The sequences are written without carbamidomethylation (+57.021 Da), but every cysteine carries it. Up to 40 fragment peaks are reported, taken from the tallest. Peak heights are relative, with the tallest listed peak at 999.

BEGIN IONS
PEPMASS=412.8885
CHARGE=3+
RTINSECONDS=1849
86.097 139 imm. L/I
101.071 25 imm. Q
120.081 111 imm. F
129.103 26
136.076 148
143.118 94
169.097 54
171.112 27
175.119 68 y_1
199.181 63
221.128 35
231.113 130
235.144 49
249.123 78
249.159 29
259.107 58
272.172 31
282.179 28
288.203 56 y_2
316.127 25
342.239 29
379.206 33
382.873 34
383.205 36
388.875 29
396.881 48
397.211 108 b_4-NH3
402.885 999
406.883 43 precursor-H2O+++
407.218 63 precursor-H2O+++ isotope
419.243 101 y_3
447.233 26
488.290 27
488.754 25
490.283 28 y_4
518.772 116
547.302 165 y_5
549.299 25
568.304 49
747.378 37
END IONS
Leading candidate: LTAQEFGAMLR (confidence 90%)
Mods: none | Chemical formula: C54H89N15O16S | Theoretical neutral mass: 1235.6332 Da | Precursor error: +8.4 ppm | Explained intensity: 28% | Backbone bonds with an ion: 5 of 10 | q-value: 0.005 | Protein's organism: Psylliodes chrysocephalus | Neutral mass: 1235.644 Da

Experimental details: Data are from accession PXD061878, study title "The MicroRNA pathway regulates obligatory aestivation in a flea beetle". Source species: Psylliodes chrysocephalus. The sample: material: whole body, adult females (pool of 4). The enzyme used for digestion was trypsin. How were the spectra acquired? On Q Exactive, using HCD.